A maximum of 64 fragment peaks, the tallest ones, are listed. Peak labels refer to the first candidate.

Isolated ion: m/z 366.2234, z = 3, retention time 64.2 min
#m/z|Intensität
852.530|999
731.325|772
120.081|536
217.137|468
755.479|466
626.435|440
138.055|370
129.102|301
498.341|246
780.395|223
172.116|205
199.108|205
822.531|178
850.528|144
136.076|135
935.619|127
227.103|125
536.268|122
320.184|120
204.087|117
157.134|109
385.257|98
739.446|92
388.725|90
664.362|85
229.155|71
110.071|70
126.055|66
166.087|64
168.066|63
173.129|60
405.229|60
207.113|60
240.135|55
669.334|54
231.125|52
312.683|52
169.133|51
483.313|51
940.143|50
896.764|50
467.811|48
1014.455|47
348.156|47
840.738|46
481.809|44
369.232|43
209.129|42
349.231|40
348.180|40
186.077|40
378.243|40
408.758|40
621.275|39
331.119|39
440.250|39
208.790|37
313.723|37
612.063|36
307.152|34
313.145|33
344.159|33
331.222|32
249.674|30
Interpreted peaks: 229.16 is y2 +PL, 385.26 is y3 +R, 498.34 is y4 +L, 249.67 is y4²⁺, 626.44 is y5 +K, 313.72 is y5²⁺, 755.48 is y6 +E, 378.24 is y6²⁺, 852.53 is y7 +P, 483.31 is y8²⁺ +L, 217.14 is a2
Candidate: MLPEKLRPL (prob. 99%)
Mods: none
Elemental formula: C50H89N13O12S
Calculated monoisotopic mass: 1095.6474 Da
Error: +0.9 ppm
Matched intensity: 34%
Protein's organism: Homo sapiens
Measured neutral mass: 1095.648 Da

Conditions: Sample organism: Homo sapiens. The sample: material: primary tumor tissue (colon); clinical group: colorectal adenocarcinoma; extract: HLA class I peptides (W6/32 immunoprecipitation). The experiment did not involve protease digestion of the sample. The peptides were measured on Orbitrap Ascend.